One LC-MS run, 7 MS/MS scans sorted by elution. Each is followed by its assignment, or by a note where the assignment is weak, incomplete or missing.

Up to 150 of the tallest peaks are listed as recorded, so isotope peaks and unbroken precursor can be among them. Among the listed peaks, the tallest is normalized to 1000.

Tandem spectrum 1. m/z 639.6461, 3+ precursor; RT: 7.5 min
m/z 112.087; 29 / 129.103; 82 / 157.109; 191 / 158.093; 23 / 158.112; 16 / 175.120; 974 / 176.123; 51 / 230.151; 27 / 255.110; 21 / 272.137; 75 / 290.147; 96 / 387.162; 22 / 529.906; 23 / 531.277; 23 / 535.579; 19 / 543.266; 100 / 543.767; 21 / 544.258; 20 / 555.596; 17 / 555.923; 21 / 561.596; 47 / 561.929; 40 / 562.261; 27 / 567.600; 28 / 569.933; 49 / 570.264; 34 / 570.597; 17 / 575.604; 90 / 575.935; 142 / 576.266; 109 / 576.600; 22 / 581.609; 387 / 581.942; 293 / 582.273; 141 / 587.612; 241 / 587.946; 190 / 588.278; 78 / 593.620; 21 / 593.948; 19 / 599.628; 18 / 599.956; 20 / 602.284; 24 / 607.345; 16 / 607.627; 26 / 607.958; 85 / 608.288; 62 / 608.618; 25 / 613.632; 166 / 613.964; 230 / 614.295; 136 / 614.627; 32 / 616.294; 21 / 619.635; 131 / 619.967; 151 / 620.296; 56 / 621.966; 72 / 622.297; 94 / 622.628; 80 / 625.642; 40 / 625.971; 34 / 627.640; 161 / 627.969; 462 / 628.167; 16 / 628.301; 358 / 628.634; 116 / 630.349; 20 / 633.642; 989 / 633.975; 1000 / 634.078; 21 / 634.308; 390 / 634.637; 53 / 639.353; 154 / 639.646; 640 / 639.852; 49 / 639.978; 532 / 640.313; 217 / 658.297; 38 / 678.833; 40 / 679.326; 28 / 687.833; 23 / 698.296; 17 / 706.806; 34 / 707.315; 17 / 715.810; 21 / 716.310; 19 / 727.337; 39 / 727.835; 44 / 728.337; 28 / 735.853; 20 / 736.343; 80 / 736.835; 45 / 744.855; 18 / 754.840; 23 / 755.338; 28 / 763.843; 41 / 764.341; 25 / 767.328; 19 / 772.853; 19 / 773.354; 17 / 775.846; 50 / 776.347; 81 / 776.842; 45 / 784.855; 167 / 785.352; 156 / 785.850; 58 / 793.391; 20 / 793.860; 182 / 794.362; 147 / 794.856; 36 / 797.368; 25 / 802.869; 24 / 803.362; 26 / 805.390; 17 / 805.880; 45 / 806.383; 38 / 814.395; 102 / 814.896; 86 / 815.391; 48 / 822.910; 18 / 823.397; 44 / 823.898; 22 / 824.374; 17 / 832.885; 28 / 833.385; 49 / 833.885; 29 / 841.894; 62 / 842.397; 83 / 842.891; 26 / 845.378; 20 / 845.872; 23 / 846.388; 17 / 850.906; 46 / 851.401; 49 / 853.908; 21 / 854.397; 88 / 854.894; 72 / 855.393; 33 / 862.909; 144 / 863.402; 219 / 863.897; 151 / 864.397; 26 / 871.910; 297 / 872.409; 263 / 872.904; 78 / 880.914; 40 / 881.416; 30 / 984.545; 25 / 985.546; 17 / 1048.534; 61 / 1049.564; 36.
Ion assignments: none made
Match: no confident match

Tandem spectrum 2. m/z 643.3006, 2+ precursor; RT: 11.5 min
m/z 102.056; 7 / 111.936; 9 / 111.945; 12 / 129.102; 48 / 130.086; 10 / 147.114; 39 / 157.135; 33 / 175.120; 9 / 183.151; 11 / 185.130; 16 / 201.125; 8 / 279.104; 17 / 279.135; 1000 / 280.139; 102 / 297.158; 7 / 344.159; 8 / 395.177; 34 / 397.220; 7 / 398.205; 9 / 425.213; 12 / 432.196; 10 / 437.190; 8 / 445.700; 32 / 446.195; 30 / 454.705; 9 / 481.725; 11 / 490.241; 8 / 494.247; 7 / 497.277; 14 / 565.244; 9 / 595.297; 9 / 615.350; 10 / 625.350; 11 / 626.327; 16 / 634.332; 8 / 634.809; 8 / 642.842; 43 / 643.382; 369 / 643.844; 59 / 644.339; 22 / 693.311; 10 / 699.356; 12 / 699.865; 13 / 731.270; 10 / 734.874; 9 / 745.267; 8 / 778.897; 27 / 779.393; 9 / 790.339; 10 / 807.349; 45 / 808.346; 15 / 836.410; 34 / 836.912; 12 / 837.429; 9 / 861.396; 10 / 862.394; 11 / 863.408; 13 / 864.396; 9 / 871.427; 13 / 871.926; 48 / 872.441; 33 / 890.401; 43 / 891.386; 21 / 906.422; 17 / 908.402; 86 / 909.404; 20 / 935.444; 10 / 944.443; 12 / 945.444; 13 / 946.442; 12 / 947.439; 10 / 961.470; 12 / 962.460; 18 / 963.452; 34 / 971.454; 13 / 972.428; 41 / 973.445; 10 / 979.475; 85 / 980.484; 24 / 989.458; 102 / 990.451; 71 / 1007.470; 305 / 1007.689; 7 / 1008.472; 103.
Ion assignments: none made
Match: none found

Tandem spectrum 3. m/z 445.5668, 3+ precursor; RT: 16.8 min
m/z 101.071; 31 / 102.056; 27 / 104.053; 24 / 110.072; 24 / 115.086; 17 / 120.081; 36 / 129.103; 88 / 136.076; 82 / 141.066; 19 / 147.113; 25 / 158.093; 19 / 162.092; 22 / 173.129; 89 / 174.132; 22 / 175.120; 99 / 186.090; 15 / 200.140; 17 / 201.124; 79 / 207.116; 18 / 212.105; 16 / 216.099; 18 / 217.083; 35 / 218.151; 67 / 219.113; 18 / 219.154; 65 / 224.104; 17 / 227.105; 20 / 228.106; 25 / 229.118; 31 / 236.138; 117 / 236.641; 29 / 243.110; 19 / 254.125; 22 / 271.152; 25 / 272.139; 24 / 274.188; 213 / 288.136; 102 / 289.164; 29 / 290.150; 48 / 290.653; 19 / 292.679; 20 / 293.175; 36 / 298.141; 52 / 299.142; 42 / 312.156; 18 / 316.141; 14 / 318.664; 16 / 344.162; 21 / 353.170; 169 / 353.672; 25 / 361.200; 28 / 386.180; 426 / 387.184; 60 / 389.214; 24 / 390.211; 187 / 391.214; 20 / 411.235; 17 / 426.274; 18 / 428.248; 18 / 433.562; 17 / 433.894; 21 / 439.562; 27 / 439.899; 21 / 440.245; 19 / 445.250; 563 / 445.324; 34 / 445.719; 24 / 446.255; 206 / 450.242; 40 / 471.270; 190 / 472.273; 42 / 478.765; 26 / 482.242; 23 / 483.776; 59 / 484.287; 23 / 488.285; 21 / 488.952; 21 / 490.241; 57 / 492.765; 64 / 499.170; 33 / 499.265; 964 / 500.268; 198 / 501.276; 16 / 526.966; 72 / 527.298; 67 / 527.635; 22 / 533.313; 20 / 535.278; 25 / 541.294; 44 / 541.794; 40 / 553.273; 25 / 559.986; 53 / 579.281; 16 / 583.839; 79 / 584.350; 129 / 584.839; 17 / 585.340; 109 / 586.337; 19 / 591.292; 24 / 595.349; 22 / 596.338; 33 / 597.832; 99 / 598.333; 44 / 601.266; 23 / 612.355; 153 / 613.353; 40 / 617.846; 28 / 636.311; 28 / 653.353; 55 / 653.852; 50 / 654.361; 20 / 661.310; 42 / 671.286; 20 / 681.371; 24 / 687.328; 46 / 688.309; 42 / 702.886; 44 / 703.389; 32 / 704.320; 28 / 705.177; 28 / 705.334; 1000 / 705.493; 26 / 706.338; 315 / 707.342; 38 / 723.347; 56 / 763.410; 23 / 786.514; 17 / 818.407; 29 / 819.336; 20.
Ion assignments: none made
Match: none found

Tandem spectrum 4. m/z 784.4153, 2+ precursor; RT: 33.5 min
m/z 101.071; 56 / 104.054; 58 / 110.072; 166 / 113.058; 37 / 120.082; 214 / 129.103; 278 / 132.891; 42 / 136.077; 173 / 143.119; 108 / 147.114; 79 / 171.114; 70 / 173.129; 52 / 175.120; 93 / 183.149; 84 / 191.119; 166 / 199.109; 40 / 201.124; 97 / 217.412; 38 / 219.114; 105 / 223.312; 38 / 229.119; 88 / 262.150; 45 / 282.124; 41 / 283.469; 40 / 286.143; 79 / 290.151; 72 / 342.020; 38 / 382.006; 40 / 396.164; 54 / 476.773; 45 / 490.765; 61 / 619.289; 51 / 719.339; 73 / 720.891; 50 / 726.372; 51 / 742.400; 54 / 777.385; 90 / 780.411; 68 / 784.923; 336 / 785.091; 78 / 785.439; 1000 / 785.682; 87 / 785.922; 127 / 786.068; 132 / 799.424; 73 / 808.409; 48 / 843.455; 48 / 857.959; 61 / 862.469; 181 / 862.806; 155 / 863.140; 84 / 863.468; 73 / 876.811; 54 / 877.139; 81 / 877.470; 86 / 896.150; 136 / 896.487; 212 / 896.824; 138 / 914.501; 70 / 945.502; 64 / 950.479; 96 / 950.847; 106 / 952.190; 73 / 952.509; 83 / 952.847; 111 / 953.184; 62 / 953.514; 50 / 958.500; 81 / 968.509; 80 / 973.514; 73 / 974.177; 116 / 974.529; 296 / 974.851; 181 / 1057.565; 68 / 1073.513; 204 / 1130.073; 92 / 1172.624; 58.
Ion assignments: none made
Match: unknown

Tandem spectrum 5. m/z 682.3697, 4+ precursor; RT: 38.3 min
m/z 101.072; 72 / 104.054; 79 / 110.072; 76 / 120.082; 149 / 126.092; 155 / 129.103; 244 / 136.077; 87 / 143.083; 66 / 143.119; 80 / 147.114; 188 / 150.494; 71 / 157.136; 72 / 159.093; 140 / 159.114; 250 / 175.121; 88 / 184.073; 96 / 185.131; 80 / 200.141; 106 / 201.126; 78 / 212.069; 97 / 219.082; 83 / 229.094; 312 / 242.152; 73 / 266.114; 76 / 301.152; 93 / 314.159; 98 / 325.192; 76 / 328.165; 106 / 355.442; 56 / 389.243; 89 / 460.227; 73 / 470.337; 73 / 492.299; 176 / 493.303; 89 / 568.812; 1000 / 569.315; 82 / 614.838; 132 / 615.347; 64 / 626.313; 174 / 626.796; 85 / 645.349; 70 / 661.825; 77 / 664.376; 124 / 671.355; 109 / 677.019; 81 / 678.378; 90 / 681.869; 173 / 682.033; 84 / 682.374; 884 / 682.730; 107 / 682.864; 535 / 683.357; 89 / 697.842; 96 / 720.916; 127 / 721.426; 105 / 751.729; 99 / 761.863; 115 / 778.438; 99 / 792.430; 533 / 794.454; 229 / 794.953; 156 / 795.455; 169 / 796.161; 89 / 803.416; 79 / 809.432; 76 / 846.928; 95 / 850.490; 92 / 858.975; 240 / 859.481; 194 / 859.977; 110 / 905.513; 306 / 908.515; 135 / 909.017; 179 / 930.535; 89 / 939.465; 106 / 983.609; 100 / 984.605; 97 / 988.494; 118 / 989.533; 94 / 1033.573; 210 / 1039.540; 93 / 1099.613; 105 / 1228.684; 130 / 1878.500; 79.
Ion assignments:
ion	m/z
p^4	682.374
y11^2	626.313
immonium K(ac)-NH3	126.092
y18^2	988.494
y14^2	761.863
y3-NH3^2	200.141
y15^2	846.928
b20-NH3^2	1039.540
b8	850.490
y1	175.121
b2	185.131
immonium K(ac)	143.119
immonium M	104.054
y12^2	661.825
immonium Q	101.072
a2	157.136
y5-NH3	615.347
Match: LAEIPNIVALK[Acetyl]EAAGSTDQMSELKR [90%]

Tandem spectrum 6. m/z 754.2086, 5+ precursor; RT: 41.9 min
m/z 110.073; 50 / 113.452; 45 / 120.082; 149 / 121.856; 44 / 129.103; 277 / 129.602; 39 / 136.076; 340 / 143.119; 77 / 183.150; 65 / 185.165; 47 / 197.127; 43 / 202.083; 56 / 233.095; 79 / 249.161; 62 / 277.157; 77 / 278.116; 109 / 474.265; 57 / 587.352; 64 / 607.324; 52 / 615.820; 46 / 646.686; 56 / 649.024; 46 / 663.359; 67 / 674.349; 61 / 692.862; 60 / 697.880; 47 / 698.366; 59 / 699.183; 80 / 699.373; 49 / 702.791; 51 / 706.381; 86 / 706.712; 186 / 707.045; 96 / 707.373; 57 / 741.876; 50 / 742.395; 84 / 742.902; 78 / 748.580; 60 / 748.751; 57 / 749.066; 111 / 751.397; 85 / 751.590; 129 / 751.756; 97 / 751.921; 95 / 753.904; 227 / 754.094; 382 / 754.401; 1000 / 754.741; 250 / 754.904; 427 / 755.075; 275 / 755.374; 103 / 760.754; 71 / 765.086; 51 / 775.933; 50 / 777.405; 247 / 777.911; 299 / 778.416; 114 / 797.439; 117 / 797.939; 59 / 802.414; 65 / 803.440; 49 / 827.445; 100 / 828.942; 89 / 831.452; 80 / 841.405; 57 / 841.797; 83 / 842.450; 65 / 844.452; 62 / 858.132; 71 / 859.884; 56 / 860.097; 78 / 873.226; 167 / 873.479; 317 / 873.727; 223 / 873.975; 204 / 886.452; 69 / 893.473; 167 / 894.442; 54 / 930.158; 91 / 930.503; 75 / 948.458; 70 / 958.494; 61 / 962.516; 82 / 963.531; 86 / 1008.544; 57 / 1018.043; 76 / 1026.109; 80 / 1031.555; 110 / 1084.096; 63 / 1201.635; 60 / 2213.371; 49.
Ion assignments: none made
Match: no confident match

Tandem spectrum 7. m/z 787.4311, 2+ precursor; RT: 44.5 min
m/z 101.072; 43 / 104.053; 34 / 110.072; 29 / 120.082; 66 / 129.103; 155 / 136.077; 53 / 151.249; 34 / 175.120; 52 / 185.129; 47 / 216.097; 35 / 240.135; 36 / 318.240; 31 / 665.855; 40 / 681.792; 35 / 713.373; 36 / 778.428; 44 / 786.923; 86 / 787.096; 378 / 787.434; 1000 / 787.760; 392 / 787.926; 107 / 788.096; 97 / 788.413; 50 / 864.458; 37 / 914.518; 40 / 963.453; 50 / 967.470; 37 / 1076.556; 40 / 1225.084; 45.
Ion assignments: none made
Match: not identified

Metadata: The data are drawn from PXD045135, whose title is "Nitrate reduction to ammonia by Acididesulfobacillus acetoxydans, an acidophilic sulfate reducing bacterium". In terms of species, the sample is from Acididesulfobacillus acetoxydans. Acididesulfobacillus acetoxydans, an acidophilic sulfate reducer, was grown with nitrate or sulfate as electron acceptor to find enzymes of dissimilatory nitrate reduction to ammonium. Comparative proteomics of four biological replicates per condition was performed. Sample conditions: strain: DSM 29876; material: cells; medium: anoxic basal medium with glycerol and yeast extract; time: mid-exponential phase; treatment: nitrate as electron acceptor (20 mM nitrate). The protease used was trypsin. Acquisition details: instrument Orbitrap Exploris 480, fragmentation HCD.